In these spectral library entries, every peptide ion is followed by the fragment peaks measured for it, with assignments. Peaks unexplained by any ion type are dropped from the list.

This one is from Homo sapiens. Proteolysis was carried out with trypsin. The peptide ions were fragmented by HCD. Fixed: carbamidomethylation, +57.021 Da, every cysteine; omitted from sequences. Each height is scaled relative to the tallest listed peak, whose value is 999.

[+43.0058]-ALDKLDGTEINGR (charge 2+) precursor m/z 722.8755
112.09	43	immonium R-NH3
115.05	204	b_1
158.09	90	y_1-NH3
175.12	233	y_1
200.14	111	a_2
201.12	38	LD-CO internal
228.14	213	b_2
229.12	95	LD internal
232.14	40	y_2
244.13	528	DK internal
329.16	36	y_3-NH3
343.16	74	b_3
346.18	126	y_3
357.21	159	LDK internal
459.27	161	y_4
470.30	34	LDKL internal
472.24	71	DKLD internal
551.80	232	y_10²⁺
566.33	30	b_5-H2O
567.31	85	b_5-NH3
588.31	41	y_5
609.31	37	y_11²⁺
689.36	87	y_6
728.36	41	y_7-H2O
746.38	999	y_7
844.38	87	y_8-NH3
861.40	979	y_8
974.49	753	y_9
1102.58	137	y_10
1217.60	121	y_11
Conf.: 0.99

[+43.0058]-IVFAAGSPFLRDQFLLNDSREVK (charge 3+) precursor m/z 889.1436
219.11	69	FA internal
219.15	93	VF-CO internal
246.18	58	y_2
247.14	92	VF internal
256.17	999	b_2
318.18	105	VFA internal
403.23	672	b_3
474.27	511	b_4
545.31	120	b_5
618.36	465	y_5
804.09	116	y_21³⁺
847.43	154	y_7
960.51	165	y_8
980.51	96	y_16-NH3²⁺
989.03	362	y_16²⁺
989.53	512	y_16²⁺+i
1024.04	65	y_17-NH3²⁺
1032.54	336	y_17²⁺
1052.05	75	y_18-H2O²⁺
1052.55	166	y_18-NH3²⁺
1061.06	814	y_18²⁺
1068.05	83	b_19²⁺
1073.59	67	y_9
1087.56	56	y_19-H2O²⁺
1088.07	102	y_19-NH3²⁺
1096.58	792	y_19²⁺
1123.58	116	y_20-NH3²⁺
1132.10	821	y_20²⁺
1196.63	67	y_21-H2O²⁺
1197.12	134	y_21-NH3²⁺
1205.64	789	y_21²⁺
1220.65	72	y_10
1255.17	244	y_22²⁺
1348.72	110	y_11
1574.80	92	b_14-H2O
Conf.: 0.99

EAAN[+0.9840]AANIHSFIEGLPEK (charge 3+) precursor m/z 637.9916
110.07	147	immonium H
120.08	111	immonium F
129.10	94	y_1-H2O
130.09	79	y_1-NH3
147.11	185	y_1
159.08	167	AN[+0.9840]-CO internal
173.09	367	a_2
183.08	241	b_2-H2O
186.09	141	AN internal
187.07	121	AN[+0.9840] internal
201.09	274	b_2
227.11	158	PE internal
254.12	98	b_3-H2O
257.13	89	AAN internal
258.11	94	AAN[+0.9840] internal
355.20	105	y_3-H2O
369.14	104	b_4-H2O
373.21	999	y_3
440.18	71	b_5-H2O
543.32	212	y_5
578.81	195	y_10²⁺
635.35	99	y_11²⁺
672.36	218	y_6
692.37	145	y_12²⁺
692.87	179	y_12²⁺+i
727.89	402	y_13²⁺
728.39	419	y_13²⁺+i
763.41	297	y_14²⁺
785.45	151	y_7
811.92	89	y_15-H2O²⁺
812.42	135	y_15-NH3²⁺
820.92	417	y_15²⁺
847.92	92	y_16-NH3²⁺
856.44	252	y_16²⁺
932.52	161	y_8
1019.54	340	y_9
1156.62	283	y_10
Conf.: 0.98

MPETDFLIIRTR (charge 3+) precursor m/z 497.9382
104.05	242	immonium M
120.08	999	immonium F
175.12	65	y_1
199.11	100	PE-CO internal
201.11	18	a_2
227.10	90	PE internal
235.11	172	DF-CO internal
263.10	82	DF internal
443.18	36	PETD internal
454.26	238	y_11³⁺
459.80	222	y_7²⁺
517.31	52	y_8²⁺
528.32	34	y_4-NH3
567.84	289	y_9²⁺
623.35	70	y_10-H2O²⁺
623.85	72	y_10-H2O²⁺+i
632.36	383	y_10²⁺
641.41	41	y_5-NH3
680.88	528	y_11²⁺
Conf.: 0.99